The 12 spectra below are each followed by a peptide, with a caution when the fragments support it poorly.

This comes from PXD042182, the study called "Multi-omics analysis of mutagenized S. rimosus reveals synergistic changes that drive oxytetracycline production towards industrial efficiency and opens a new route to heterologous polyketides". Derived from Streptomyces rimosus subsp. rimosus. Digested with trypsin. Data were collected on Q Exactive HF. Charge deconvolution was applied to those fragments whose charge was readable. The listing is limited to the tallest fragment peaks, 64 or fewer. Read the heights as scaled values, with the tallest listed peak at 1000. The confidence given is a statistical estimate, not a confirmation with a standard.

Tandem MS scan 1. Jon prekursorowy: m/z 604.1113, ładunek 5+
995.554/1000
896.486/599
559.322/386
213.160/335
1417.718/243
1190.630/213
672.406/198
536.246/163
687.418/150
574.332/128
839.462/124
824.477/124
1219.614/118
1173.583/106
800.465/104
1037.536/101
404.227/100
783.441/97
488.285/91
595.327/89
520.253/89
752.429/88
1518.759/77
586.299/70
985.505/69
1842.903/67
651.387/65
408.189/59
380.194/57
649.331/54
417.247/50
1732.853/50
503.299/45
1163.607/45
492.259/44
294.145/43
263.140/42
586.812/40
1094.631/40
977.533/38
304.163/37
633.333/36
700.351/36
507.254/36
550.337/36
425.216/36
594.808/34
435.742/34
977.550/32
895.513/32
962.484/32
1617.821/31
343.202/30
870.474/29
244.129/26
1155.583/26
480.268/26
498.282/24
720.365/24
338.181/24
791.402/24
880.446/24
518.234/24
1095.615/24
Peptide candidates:
#1 SLQATGLEVGSIQDVTPTPHN(deam)GC(cam)RPPKR	0.90
Theoretical neutral mass: 3015.5196 Da
Precursor mass error: +0.2 ppm
Bond coverage: 8 of 27
Protein match: Small ribosomal subunit protein uS11 (rpsK, A0ABY3Z3S2)
Ion assignments: y_7 870.474, y_7++ 435.742, y_8 985.505, y_10 1219.614, y_12 1417.718, y_13 1518.759, y_14 1617.821, y_15 1732.853, y_21++ 1173.583, y_12-H2O++ 700.351, y_16-H2O 1842.903

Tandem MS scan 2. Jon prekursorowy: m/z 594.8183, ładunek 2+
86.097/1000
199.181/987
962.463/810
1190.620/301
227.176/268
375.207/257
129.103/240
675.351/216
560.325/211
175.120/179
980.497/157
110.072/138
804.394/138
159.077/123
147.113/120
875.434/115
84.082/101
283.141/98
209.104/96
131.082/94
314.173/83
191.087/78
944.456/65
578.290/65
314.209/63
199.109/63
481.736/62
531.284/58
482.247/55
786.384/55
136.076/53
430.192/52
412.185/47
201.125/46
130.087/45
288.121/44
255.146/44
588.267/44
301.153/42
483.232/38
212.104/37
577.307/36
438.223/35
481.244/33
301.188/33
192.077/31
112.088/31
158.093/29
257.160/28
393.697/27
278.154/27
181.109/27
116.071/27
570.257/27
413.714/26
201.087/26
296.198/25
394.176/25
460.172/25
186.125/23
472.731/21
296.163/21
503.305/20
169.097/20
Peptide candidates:
#1 LISAEN(deam)GKPMK	0.99
Theoretical neutral mass: 1187.6220 Da
Precursor mass error: +0.0 ppm
Bond coverage: 9 of 10
Protein match: NADP-dependent glyceraldehyde-3-phosphate dehydrogenase (gapN, A0ABY3YYS0)
Ion assignments: y_1 147.113, y_2 278.154, y_3 375.207, y_4 503.305, y_5 560.325, y_6 675.351, y_7 804.394, y_8 875.434, y_8++ 438.223, y_9 962.463, y_9++ 481.736, b_2 227.176, b_3 314.209, y_1-H2O 129.103, y_1-NH3 130.087, y_7-H2O 786.384, y_7-H2O++ 393.697, y_9-H2O 944.456, y_9-H2O++ 472.731, b_3-H2O 296.198, a_2 199.181, int(SA-CO) 131.082, int(SA) 159.077, int(GK) 186.125, int(AE) 201.087, int(IS) 201.125, int(SAE) 288.121, int(N(deam)GK) 301.153, int(EN(deam)GK) 430.192, immonium K-NH3 84.082, immonium L/I 86.097

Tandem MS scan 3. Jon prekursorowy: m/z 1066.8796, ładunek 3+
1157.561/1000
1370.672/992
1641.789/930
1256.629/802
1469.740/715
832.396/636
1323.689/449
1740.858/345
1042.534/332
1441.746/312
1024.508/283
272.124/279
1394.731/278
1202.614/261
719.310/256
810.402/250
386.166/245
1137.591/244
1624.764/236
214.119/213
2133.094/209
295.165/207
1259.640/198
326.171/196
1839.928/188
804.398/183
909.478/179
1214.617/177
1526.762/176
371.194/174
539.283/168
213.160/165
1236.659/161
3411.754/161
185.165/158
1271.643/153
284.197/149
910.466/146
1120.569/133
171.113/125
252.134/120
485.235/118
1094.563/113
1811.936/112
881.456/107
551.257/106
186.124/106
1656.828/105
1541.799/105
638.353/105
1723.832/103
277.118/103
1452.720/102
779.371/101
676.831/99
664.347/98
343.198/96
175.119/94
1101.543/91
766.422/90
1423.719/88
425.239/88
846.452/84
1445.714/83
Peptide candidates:
#1 DTRPENGAFLLGPATVLDAGPGTETTAAWLR at M+1	0.90
Theoretical neutral mass: 3196.6153 Da
Bond coverage: 8 of 30
Protein match: beta-N-acetylhexosaminidase (exo I2, A0ABY3Z5X8)
Ion assignments: y_1 175.119, y_11 1202.614, y_12 1259.640, y_14 1445.714, y_30++ 1541.799, b_10 1101.543, b_11 1214.617, b_12 1271.643, y_18-H2O 1811.936, b_22-NH3 2133.094

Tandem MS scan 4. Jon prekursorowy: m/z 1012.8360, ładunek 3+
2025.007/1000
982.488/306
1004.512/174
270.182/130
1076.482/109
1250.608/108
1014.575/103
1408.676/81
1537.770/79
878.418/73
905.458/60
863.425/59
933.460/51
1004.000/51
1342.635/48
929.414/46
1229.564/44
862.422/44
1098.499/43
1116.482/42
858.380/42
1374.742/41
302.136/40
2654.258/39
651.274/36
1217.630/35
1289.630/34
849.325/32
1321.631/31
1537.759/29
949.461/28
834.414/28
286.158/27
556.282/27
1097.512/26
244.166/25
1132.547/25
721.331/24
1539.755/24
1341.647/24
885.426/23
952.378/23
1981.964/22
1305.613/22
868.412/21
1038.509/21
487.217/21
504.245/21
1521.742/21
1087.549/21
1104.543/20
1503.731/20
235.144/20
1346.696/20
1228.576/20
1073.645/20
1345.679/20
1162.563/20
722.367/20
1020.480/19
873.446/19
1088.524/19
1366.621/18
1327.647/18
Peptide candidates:
#1 SHFGQTAEAFPVFNGTGANVVALQAMTDR	0.90
Theoretical neutral mass: 3035.4560 Da
Precursor mass error: +9.9 ppm
Bond coverage: 10 of 28
Protein match: Low specificity L-threonine aldolase (ltaE, A0ABY3ZD39)
Ion assignments: y_6 721.331, y_7 834.414, y_8 905.458, y_9 1004.512, y_11 1217.630, y_13 1345.679, y_15 1503.731, b_8 858.380, b_9 929.414, b_10 1076.482

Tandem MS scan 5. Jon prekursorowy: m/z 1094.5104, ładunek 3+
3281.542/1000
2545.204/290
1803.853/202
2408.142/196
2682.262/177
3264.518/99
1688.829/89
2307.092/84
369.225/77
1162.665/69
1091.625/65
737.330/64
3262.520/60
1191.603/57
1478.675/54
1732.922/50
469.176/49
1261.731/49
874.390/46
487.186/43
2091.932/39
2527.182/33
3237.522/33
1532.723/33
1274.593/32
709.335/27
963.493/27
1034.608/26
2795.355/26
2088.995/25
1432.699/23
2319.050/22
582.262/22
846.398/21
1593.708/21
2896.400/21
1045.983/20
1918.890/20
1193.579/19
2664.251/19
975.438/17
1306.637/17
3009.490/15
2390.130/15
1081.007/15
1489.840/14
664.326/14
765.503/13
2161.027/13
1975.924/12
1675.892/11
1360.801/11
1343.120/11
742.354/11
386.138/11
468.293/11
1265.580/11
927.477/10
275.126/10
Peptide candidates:
#1 C(pyrocam)ELTLHHTFAAVDDRPEDVEWITTATDR	0.70
Ion assignments: y_6 664.326, y_8 963.493, y_10 1191.603, y_11 1306.637, y_13 1532.723, y_14 1688.829, y_15 1803.853, y_16 1918.890, y_18 2088.995, y_20 2307.092, y_21 2408.142, y_22 2545.204, y_23 2682.262, y_24 2795.355, y_25 2896.400, y_26 3009.490, b_3 386.138, b_4 487.186, b_6 737.330, b_7 874.390, b_8 975.438, b_13 1478.675, b_14 1593.708, b_17 1975.924, b_20 2319.050, y_12-H2O++ 709.335, y_21-H2O 2390.130, y_22-H2O 2527.182, y_23-H2O 2664.251, b_4-H2O 469.176, b_5-H2O 582.262, a_7 846.398, precursor 3281.542, int(HH) 275.126

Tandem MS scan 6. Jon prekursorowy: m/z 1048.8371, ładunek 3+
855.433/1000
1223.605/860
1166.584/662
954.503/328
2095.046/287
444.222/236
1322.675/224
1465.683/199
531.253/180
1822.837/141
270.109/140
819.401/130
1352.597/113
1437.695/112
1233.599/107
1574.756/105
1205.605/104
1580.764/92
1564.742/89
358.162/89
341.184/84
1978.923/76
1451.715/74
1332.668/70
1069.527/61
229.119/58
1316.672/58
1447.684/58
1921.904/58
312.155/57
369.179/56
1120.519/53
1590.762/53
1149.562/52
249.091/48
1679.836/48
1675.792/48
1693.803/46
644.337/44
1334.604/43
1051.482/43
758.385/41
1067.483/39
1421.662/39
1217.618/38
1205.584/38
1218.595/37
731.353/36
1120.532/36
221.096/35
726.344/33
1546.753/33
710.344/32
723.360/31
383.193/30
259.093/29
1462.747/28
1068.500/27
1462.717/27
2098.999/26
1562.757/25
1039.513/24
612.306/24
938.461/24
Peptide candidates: no peptide assigned

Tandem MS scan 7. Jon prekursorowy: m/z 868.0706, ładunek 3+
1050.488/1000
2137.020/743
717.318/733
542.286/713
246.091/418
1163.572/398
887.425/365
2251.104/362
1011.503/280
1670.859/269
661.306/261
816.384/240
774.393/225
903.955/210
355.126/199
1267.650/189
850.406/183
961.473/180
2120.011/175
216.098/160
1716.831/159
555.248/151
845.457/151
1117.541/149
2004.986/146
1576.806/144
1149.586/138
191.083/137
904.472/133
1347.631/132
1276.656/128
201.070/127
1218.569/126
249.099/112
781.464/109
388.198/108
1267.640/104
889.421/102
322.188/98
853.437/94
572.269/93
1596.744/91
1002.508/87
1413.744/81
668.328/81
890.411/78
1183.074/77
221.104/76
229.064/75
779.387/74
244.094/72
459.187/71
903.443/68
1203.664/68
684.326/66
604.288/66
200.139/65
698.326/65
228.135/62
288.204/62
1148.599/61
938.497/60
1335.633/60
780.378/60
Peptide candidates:
#1 QHGEVFVTNDGAETDLDIGHYER	0.90
Theoretical neutral mass: 2601.1732 Da
Precursor mass error: +6.5 ppm
Bond coverage: 9 of 22
Protein match: CTP synthase (pyrG, A0ABY3ZAP3)
Termini: one end was not made by the enzyme
Ion assignments: y_4 604.288, y_5 661.306, y_6 774.393, y_7 889.421, y_8 1002.508, y_9 1117.541, y_10 1218.569, y_11 1347.631, b_6 698.326, b_2-NH3 249.099, b_7-H2O 779.387, b_7-NH3 780.378, b_10-H2O++ 555.248

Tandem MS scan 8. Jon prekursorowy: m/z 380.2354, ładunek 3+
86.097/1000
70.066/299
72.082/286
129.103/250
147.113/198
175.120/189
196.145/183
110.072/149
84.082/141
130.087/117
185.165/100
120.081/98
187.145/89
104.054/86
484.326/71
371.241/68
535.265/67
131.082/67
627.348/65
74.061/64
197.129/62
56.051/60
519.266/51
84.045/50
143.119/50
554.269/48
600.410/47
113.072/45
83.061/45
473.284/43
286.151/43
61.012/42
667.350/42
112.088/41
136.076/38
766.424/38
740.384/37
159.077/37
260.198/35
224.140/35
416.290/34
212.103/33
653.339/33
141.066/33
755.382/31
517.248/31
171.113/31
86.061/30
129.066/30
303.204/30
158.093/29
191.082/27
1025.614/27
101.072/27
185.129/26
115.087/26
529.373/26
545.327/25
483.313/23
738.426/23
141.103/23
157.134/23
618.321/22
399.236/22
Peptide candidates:
#1 LVDRPNALIK	0.25
Ion assignments: y_1 147.113, y_1++ 74.061, y_2 260.198, y_3++ 187.145, y_9 1025.614, b_7 766.424, y_1-H2O 129.103, y_1-NH3 130.087, a_2 185.165, a_7 738.426, int(AL-CO) 157.134, int(AL) 185.129, int(PN) 212.103, immonium P 70.066, immonium V 72.082, immonium K-NH3 84.082, immonium L/I 86.097, immonium R-NH3 112.088

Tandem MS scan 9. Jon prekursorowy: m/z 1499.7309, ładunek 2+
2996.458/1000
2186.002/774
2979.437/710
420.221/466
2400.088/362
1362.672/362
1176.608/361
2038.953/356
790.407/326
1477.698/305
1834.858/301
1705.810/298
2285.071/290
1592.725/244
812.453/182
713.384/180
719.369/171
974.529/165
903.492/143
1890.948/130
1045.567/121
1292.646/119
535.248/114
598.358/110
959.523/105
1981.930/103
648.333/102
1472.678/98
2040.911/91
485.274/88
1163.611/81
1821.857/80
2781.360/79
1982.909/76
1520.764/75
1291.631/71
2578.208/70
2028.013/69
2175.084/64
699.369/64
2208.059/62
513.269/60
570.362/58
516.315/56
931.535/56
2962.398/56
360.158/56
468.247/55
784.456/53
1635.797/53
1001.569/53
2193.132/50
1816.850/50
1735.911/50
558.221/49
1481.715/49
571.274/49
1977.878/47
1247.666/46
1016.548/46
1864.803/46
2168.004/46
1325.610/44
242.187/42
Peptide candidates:
#1 IKENIDVFGFELDDADMAAIAALDSGTR at M+1	0.99
Theoretical neutral mass: 2996.4437 Da
Bond coverage: 22 of 27
Protein match: Oxidoreductase (SRIMR7_06820, A0ABY3YW23)
Ion assignments: y_4 420.221, y_5 535.248, y_6 648.333, y_7 719.369, y_8 790.407, y_9 903.492, y_10 974.529, y_11 1045.567, y_12 1176.608, y_13 1291.631, y_14 1362.672, y_15 1477.698, y_16 1592.725, y_17 1705.810, y_18 1834.858, y_19 1981.930, y_20 2038.953, y_21 2186.002, y_22 2285.071, y_23 2400.088, b_2 242.187, b_4 485.274, b_5 598.358, b_6 713.384, b_7 812.453, b_8 959.523, b_9 1016.548, b_10 1163.611, b_11 1292.646, b_13 1520.764, b_14 1635.797, b_16 1821.857, b_20 2208.059, y_18-H2O 1816.850, y_21-H2O 2168.004, b_4-NH3 468.247, a_5 570.362, a_7 784.456

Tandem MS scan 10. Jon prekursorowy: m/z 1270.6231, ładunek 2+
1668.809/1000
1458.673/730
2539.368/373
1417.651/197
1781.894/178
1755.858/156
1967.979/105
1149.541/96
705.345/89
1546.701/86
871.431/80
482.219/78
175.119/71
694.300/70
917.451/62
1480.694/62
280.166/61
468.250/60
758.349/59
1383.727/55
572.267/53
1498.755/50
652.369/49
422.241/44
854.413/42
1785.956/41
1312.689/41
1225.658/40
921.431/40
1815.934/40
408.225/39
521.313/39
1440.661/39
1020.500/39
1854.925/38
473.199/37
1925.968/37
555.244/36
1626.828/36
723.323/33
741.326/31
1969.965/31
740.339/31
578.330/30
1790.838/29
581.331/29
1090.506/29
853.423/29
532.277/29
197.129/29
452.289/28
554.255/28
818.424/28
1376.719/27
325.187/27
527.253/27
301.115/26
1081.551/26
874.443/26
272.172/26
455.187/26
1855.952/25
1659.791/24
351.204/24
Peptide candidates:
#1 TAANDVWLPIPPDEVGGLPDC(cam)FR at M+1	0.99
Theoretical neutral mass: 2538.2213 Da
Bond coverage: 11 of 22
Protein match: Glyoxylate/hydroxypyruvate reductase A (ghrA, A0ABY3Z2U6)
Ion assignments: y_1 175.119, y_3 482.219, y_5 694.300, y_8 921.431, y_9 1020.500, y_10 1149.541, y_13 1458.673, y_15 1668.809, y_16 1781.894, y_17 1967.979, b_5 473.199, b_6 572.267, b_7 758.349, b_8 871.431, y_13-H2O 1440.661, b_5-H2O 455.187, b_6-H2O 554.255, b_6-NH3 555.244, b_7-H2O 740.339, b_7-NH3 741.326, b_8-H2O 853.423, b_8-NH3 854.413, b_19-NH3 1925.968, int(AND) 301.115, int(GGLP) 325.187

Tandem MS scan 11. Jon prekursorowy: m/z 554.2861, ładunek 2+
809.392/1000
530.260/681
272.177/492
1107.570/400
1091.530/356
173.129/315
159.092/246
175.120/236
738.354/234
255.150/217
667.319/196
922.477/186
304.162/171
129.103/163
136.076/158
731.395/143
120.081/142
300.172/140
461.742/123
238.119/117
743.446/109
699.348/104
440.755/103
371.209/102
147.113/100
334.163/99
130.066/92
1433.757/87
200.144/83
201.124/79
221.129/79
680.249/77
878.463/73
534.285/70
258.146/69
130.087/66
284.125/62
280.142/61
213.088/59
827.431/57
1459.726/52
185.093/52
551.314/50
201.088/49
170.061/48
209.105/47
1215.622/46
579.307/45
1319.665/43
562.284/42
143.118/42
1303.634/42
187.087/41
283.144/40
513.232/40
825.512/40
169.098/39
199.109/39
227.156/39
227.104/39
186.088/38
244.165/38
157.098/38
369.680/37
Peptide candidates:
#1 GATFDELVQK	0.70
Ion assignments: y_1 147.113, y_6 731.395, y_7 878.463, y_1-H2O 129.103, y_1-NH3 130.087, y_2-NH3 258.146, y_5-NH3++ 300.172, precursor 1107.570, immonium F 120.081

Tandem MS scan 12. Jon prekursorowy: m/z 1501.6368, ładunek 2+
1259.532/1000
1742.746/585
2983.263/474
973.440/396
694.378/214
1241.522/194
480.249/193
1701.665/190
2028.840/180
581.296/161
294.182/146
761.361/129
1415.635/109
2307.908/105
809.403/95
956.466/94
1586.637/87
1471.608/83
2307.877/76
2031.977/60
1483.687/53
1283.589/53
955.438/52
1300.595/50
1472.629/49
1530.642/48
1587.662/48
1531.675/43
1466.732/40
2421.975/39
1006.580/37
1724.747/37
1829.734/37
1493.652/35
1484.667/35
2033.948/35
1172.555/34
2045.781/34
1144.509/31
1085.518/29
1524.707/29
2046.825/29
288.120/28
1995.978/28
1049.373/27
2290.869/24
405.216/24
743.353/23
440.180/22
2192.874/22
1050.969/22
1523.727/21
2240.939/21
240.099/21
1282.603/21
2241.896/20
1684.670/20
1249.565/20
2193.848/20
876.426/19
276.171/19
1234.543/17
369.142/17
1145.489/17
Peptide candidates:
#1 EQEAFRPDGNDPDDDQSEFDLTGEFK at M+1	0.99
Theoretical neutral mass: 3000.2533 Da
Bond coverage: 15 of 25
Protein match: CobQ/CobB/MinD/ParA nucleotide binding domain protein (SRIMR7_10690, A0ABY3YXA1)
Ion assignments: y_2 294.182, y_4 480.249, y_5 581.296, y_6 694.378, y_7 809.403, y_8 956.466, y_9 1085.518, y_10 1172.555, y_11 1300.595, y_12 1415.635, y_13 1530.642, y_15 1742.746, y_18 2028.840, y_20 2240.939, b_6 761.361, b_8 973.440, b_10 1144.509, b_11 1259.532, b_13 1471.608, b_14 1586.637, b_15 1701.665, b_16 1829.734, b_18 2045.781, b_19 2192.874, b_20 2307.877, y_2-H2O 276.171, y_3-H2O 405.216, y_11-H2O 1282.603, y_11-NH3 1283.589, y_15-H2O 1724.747, b_2-H2O 240.099, b_3-H2O 369.142, b_4-H2O 440.180, b_6-H2O 743.353, b_8-H2O 955.438, b_11-H2O 1241.522, b_20-NH3 2290.869, int(TGE) 288.120